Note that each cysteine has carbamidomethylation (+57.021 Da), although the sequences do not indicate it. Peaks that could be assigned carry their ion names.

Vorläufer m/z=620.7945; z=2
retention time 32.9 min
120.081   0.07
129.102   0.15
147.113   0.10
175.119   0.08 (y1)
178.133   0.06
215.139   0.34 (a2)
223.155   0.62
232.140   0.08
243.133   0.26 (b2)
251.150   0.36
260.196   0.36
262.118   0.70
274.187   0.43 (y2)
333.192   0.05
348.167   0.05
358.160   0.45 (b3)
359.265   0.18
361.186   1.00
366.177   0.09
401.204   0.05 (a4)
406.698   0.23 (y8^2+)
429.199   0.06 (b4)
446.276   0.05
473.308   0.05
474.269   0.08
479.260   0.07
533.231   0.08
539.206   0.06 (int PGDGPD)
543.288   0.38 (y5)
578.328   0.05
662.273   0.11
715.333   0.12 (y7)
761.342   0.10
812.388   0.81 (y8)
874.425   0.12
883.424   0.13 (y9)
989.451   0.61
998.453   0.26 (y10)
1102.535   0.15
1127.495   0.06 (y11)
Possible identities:
1) IEDAPGDGPDVR (0.99)
Modifications: none
Molecular formula: C51H81N15O21
Calculated mass: 1239.5731 Da
Precursor mass error: +1.0 ppm
From protein: P antigen family member 5 (PAGE5, Q96GU1)
Residues: 99-110
Neutral mass: 1239.574 Da

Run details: The sample originates from Homo sapiens. Recorded for this sample: strain: SUM159; material: cancer cells; resistance: MZ1-resistant; extract: total proteome. enzyme=trypsin. The fragmentation method was HCD.